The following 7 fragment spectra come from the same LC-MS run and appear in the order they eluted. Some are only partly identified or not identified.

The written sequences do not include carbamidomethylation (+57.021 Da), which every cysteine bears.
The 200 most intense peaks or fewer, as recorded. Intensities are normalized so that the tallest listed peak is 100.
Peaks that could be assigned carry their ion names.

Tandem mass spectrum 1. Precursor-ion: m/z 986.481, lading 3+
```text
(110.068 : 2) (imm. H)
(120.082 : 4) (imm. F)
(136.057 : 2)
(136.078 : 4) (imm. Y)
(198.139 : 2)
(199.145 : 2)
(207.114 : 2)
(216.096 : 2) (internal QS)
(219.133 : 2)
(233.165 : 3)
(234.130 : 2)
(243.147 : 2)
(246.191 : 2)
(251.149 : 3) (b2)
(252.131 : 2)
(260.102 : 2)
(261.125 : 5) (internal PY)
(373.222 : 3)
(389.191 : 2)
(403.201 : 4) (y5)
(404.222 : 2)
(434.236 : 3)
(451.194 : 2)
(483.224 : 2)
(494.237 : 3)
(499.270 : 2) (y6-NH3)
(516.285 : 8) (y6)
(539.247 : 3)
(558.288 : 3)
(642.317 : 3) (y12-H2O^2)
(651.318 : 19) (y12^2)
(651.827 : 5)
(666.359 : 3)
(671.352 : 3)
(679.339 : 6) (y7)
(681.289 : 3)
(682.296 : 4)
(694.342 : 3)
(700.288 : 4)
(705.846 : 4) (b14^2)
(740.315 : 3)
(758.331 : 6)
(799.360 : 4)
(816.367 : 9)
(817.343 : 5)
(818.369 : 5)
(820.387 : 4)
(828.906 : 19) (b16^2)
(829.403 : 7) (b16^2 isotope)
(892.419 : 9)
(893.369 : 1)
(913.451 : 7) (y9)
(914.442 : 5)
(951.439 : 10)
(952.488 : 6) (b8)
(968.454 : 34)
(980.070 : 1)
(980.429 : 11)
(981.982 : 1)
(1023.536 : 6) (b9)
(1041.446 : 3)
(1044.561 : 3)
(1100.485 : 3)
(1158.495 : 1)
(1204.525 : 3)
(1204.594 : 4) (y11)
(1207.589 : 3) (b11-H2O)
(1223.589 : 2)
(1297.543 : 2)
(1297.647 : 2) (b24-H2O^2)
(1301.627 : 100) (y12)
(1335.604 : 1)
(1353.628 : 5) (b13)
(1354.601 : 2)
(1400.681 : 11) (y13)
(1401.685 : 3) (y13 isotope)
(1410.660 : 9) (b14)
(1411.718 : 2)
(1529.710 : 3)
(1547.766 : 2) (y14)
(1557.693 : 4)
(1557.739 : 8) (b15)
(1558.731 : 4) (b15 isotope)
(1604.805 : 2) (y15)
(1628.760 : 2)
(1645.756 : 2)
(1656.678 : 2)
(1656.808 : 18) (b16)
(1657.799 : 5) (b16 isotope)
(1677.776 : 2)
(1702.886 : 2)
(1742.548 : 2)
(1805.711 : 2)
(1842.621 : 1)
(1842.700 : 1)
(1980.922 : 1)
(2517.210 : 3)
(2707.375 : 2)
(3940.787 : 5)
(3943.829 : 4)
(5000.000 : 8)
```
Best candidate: LHIICSIDASDGAGFVPYQSFYLGGGGR (confidence 0.90)
PTMs: only the fixed ones; Elemental formula: C133H197N35O40S; Intensity explained: 54%; Backbone bonds with an ion: 12 of 27

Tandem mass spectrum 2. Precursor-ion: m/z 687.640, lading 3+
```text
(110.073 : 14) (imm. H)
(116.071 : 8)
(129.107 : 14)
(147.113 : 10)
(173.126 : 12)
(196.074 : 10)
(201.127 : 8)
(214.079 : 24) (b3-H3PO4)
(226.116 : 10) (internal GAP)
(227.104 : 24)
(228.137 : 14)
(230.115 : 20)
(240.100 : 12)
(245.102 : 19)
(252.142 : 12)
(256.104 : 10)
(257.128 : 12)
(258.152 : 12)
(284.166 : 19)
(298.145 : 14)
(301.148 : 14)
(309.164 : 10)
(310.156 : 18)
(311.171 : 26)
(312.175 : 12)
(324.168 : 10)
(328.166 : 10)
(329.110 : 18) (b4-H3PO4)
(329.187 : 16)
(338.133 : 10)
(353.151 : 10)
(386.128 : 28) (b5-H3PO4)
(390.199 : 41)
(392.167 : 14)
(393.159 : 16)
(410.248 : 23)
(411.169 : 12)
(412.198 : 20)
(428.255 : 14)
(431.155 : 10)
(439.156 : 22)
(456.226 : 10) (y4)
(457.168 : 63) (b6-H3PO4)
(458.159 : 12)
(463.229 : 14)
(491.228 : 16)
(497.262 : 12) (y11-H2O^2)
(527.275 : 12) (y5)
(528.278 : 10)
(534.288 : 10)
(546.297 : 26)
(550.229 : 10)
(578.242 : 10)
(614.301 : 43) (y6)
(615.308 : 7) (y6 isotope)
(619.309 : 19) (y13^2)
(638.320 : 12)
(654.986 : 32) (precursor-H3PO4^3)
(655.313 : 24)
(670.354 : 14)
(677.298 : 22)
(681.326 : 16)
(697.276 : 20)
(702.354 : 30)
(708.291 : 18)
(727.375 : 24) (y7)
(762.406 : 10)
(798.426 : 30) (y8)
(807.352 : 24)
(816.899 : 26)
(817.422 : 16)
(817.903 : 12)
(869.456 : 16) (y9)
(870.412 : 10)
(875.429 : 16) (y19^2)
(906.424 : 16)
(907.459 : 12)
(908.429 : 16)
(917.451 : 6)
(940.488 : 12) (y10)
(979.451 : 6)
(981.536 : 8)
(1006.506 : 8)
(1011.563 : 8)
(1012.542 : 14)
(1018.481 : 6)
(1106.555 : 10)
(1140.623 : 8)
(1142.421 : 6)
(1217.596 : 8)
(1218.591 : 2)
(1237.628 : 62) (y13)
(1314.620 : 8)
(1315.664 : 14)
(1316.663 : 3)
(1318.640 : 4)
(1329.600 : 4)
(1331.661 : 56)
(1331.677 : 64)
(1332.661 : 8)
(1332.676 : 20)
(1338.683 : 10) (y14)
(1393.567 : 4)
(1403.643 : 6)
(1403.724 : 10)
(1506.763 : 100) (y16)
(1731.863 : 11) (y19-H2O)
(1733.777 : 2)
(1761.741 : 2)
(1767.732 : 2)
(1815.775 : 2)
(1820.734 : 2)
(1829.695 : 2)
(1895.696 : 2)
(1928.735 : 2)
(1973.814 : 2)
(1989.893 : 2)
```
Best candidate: S(ph)SGDGAPATPEAAAAISAGSHR (confidence 0.85); else SS(ph)GDGAPATPEAAAAISAGSHR (confidence 0.15)
PTMs: phosphorylation on S1; Elemental formula: C80H130N27O35P; Intensity explained: 31%; Backbone bonds with an ion: 11 of 21

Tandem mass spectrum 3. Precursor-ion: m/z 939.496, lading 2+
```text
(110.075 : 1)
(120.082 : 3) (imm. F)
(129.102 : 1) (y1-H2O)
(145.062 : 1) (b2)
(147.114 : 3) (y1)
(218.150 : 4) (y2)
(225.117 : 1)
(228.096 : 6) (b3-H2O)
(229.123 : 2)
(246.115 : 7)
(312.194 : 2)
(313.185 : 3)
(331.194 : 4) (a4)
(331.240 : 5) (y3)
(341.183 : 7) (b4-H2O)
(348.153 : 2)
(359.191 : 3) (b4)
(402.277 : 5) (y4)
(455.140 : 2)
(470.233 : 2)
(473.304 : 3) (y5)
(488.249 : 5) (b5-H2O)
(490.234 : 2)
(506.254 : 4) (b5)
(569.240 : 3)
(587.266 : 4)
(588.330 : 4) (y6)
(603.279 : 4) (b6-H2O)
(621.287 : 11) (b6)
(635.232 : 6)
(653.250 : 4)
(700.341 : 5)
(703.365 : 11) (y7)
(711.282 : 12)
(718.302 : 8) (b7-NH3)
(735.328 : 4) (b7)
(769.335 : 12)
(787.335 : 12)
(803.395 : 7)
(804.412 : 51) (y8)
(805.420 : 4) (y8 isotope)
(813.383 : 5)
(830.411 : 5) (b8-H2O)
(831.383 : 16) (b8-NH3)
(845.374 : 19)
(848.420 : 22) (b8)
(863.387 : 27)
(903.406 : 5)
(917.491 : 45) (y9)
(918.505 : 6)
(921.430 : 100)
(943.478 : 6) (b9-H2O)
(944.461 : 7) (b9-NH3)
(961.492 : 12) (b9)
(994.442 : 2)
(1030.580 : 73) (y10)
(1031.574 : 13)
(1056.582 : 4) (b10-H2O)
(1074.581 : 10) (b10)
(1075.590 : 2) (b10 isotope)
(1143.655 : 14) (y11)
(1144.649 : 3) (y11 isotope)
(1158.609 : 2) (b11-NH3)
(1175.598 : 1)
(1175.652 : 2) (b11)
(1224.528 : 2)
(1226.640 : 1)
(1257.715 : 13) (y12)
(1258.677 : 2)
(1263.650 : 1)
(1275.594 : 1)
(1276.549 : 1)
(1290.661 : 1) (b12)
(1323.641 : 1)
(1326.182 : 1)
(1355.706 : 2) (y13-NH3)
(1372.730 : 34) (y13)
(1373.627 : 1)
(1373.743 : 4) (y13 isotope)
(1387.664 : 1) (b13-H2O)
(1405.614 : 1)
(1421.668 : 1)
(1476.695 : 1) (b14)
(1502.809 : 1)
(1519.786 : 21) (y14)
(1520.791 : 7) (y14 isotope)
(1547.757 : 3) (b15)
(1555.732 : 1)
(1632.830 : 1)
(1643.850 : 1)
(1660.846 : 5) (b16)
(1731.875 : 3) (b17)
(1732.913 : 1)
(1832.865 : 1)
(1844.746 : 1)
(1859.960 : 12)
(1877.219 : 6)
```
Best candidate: SGTLFDNILITDDAALAK (confidence 0.99)
PTMs: none; Elemental formula: C83H136N20O29; Intensity explained: 61%; Backbone bonds with an ion: 15 of 17

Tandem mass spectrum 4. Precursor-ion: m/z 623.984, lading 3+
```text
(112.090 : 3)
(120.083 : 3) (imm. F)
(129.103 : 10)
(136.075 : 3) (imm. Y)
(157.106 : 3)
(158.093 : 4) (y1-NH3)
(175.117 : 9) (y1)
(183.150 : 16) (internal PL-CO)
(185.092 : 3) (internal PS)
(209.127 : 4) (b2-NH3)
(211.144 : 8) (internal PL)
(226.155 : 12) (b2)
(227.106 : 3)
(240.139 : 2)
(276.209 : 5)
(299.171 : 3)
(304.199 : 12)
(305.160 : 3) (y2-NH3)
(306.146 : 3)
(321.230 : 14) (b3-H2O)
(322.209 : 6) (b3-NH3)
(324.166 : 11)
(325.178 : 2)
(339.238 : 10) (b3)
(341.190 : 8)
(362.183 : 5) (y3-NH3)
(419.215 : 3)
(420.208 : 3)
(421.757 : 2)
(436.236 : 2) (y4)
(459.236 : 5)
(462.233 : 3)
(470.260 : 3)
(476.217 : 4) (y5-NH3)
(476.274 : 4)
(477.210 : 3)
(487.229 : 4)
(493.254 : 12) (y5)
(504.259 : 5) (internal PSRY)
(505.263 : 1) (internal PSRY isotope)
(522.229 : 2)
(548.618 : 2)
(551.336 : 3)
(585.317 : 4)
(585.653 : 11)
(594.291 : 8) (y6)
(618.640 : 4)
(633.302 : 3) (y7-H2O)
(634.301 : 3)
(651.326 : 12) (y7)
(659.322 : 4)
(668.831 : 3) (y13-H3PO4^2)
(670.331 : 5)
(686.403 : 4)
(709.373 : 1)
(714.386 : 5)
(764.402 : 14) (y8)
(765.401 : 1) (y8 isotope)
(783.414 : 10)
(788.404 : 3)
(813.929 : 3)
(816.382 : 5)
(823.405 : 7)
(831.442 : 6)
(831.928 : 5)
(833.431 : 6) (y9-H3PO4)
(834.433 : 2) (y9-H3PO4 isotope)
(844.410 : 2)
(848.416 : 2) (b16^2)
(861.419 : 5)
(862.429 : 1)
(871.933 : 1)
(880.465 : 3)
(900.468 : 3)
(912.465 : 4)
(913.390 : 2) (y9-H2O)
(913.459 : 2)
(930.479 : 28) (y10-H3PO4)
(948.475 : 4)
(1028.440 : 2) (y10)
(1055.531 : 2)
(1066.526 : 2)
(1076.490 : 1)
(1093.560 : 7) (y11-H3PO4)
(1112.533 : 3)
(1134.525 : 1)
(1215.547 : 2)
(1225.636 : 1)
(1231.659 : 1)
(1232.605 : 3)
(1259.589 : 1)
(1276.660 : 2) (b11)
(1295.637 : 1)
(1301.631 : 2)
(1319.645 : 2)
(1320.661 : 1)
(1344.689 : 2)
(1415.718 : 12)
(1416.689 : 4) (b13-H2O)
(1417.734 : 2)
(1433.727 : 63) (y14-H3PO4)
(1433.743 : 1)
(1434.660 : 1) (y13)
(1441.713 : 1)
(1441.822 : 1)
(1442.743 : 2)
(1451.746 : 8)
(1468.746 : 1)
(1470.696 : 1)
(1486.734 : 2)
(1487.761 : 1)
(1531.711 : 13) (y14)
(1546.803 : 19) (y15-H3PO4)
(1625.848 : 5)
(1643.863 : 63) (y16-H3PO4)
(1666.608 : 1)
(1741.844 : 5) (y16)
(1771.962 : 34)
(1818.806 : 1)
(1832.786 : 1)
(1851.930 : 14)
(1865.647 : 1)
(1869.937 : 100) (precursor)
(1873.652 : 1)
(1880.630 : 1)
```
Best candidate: KPLPSRYPS(ph)LGTGGGFR (confidence 0.98)
PTMs: phosphorylation on S9; Elemental formula: C81H129N24O25P; Intensity explained: 60%; Backbone bonds with an ion: 11 of 16

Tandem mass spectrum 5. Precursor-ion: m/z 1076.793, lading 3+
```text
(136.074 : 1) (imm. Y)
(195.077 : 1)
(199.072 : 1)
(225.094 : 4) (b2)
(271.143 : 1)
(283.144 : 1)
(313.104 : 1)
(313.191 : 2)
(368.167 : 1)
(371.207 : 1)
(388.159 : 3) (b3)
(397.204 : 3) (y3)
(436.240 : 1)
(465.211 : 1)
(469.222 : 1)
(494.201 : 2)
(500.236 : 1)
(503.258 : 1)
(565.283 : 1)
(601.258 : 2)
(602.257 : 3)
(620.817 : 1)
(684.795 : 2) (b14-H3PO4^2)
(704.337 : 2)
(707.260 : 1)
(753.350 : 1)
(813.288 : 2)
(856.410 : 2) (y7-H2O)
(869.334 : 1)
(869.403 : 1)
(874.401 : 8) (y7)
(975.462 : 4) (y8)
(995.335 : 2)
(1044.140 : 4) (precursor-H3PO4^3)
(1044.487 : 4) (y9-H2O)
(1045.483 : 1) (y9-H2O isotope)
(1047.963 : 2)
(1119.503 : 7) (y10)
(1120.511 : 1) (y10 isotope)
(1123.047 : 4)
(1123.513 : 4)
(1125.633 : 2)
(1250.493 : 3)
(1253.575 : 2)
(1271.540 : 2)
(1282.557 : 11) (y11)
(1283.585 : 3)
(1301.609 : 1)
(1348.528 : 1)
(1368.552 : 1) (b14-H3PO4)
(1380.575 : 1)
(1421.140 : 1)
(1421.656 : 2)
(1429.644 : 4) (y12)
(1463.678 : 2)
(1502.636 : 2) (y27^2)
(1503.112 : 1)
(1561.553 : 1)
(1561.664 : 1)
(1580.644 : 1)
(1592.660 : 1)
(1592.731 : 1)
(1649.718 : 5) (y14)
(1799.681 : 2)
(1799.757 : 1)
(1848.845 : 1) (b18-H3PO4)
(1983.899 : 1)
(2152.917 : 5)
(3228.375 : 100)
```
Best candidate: SHYGGVSES(ph)PPSNSIGYFYGSTPENHSYK (confidence 0.45); else SHYGGVSESPPSNS(ph)IGYFYGSTPENHSYK (confidence 0.15); else SHYGGVSESPPS(ph)NSIGYFYGSTPENHSYK (confidence 0.15); else SHYGGVS(ph)ESPPSNSIGYFYGSTPENHSYK (confidence 0.15)

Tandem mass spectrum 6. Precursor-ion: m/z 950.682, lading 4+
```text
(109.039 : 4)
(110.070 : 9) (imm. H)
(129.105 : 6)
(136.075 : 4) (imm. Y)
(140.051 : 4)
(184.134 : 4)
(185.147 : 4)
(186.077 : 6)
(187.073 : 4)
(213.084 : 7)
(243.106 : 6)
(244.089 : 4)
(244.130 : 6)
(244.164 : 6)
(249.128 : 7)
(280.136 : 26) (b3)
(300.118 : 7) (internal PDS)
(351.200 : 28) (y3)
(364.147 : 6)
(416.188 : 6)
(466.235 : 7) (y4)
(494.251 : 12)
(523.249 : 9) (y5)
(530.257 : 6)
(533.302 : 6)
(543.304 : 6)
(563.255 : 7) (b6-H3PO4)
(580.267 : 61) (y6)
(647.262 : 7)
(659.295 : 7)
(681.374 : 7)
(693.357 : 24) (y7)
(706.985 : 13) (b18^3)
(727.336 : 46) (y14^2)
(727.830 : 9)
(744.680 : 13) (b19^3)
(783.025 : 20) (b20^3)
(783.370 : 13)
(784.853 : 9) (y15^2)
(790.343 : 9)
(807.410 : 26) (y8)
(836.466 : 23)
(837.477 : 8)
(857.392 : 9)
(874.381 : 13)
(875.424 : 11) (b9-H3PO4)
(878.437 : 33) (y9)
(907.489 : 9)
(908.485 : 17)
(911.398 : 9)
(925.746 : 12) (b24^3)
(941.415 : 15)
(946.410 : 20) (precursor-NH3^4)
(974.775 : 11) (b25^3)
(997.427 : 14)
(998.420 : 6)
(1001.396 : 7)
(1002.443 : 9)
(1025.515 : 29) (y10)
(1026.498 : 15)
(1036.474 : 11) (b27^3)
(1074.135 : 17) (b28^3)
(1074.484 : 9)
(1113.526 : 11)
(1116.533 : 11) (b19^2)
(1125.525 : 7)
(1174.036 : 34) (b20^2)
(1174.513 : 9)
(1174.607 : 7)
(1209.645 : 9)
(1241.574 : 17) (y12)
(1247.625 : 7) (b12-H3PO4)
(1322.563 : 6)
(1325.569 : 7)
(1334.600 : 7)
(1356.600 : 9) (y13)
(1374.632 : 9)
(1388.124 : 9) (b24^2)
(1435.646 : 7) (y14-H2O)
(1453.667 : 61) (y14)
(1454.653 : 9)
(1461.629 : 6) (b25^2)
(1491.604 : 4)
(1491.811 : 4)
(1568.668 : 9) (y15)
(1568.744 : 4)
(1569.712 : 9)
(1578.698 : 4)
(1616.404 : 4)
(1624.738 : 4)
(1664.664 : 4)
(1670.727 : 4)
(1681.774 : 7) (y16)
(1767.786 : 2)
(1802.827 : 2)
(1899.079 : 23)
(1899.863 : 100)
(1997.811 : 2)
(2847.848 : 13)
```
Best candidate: AAHVDS(ph)PKSPM(ox)KPEQQYQLDPDSEFANLGGDFGK (confidence 0.70); else AAHVDSPKS(ph)PM(ox)KPEQQYQLDPDSEFANLGGDFGK (confidence 0.25); else AAHVDSPKSPM(ox)KPEQQY(ph)QLDPDSEFANLGGDFGK (confidence 0.05)

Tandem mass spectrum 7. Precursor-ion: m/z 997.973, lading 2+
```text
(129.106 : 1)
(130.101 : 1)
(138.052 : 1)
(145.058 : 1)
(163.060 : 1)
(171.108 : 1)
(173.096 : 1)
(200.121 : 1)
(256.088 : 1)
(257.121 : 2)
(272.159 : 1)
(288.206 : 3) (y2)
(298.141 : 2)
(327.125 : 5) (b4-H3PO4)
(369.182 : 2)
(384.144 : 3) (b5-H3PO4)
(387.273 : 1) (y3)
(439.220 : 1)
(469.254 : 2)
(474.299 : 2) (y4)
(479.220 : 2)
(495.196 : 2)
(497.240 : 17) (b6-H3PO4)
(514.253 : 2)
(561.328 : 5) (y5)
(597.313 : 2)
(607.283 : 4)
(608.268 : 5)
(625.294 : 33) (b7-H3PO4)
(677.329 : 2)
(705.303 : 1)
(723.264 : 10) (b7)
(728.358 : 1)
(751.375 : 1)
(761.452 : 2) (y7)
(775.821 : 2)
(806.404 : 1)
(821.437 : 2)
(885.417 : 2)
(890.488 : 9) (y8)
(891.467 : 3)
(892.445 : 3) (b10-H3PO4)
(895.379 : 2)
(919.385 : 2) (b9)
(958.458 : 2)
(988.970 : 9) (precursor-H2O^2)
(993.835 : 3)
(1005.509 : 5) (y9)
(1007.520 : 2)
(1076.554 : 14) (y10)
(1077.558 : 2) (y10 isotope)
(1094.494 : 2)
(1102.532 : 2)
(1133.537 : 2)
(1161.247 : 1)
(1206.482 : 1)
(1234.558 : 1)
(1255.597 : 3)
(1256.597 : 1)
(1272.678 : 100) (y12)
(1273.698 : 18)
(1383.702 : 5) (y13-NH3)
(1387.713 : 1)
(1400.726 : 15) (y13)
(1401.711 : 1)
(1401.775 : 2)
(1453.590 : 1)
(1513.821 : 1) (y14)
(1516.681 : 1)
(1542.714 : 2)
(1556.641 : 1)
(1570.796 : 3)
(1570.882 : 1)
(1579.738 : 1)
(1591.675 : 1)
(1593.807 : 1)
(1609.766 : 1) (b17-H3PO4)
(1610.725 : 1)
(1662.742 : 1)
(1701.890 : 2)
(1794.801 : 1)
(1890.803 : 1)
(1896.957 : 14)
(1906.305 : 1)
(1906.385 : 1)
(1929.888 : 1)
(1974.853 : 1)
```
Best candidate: AGS(ph)EGLQPVADESLSSVIR (confidence 0.99)
PTMs: phosphorylation on S3; Elemental formula: C80H136N23O34P; Intensity explained: 65%; Backbone bonds with an ion: 11 of 18

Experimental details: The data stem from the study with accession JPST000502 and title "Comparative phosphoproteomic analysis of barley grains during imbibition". The study asks how after-ripening, which reduces grain dormancy, changes phosphosignaling in barley embryos during water imbibition. Freshly harvested and after-ripened half-grains were imbibed for 0, 1, 3 and 10 h, and the phosphoproteomes of the dissected embryos were compared. Recorded for this sample: organism: Hordeum vulgare; strain: Golden Promise; material: embryo; extract: phosphopeptide enrichment (HAMMOC, titania). Digestion was done with trypsin. The experiment used TripleTOF 5600 as its mass spectrometer.